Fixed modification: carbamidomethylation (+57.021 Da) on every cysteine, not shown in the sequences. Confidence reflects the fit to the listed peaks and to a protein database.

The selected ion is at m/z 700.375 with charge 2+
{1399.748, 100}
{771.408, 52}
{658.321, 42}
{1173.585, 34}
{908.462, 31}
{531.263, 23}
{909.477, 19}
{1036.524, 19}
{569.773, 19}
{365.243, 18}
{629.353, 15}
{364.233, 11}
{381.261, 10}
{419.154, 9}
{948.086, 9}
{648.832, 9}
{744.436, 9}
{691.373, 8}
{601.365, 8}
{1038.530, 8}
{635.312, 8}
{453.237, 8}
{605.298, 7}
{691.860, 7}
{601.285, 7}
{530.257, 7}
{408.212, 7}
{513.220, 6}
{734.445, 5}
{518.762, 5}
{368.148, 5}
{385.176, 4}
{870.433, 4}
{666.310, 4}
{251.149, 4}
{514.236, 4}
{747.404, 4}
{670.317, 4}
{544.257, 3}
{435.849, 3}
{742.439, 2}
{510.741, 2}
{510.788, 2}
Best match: ILHQHLGAPEER
ID confidence: 0.99
PTMs: none; Monoisotopic mass: 1398.7368 Da; Bonds covered: 7 of 11; Source protein: Myoferlin (MYOF, Q9NZM1); Protein positions: 1715-1726
Fragment annotation: 364.233 [b3]; 513.220 [y4-NH3]; 518.762 [y9²⁺]; 530.257 [y4]; 601.285 [y5]; 629.353 [b5]; 635.312 [y11-NH3²⁺]; 658.321 [y6]; 691.373 [prec-H2O²⁺]; 691.860 [prec-NH3²⁺]; 742.439 [b6]; 771.408 [y7]; 908.462 [y8]; 1036.524 [y9]; 1173.585 [y10]; 1399.748 [prec]

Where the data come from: The sample material stems from Homo sapiens. Proteins were cut into peptides with trypsin. Acquired on timsTOF Pro. Fragments with a clear isotope pattern were recalculated as singly charged ions.